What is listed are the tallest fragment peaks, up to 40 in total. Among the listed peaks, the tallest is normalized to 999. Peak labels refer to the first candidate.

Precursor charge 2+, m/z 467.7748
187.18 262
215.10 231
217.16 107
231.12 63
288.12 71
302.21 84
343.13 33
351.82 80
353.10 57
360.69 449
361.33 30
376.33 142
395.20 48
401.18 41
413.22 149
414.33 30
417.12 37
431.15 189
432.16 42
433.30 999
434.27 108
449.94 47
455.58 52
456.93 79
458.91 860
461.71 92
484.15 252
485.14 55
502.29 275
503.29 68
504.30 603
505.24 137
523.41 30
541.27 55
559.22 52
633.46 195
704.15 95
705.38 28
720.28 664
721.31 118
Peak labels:
  187.18 a2
  215.10 b2
  302.21 b3
  351.82 y5-H2O^2
  360.69 y5^2
  376.33 y1
  413.22 b4-H2O
  414.33 b4-H2O 13C
  431.15 b4
  432.16 b4 13C
  433.30 y2
  434.27 y2 13C
  458.91 precursor-H2O^2
  484.15 b5-H2O
  485.14 b5-H2O 13C
  502.29 b5
  503.29 b5 13C
  504.30 y3
  505.24 y3 13C
  541.27 b6-H2O
  559.22 b6
  633.46 y4
  720.28 y5
  721.31 y5 13C
Hits:
- TLSEAGK(+229.16) | 99%
Modifications: a TMT 6/10/11-plex tag on K7
Precursor mass error: +1.8 ppm
Share of listed intensity explained: 87%
Cleavages seen: 5 of 6
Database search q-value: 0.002
From protein: Plastin-3 (PLS3, P13797)
Organism: Homo sapiens
Neutral mass: 933.535 Da
Order taken from the database: T1-L2

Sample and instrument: The sample under study is from Homo sapiens. The sample: material: cells (streptavidin-enriched proximity-labeled proteins); genotype: doxycycline-inducible AT1R-APEX overexpression; extract: biotin-streptavidin enrichment; method: TMT multiplexed labeling, Orbitrap. Enzyme used for proteolysis: trypsin. Precursor fragmentation: CID. Fragment m/z values are accurate only to about 0.5.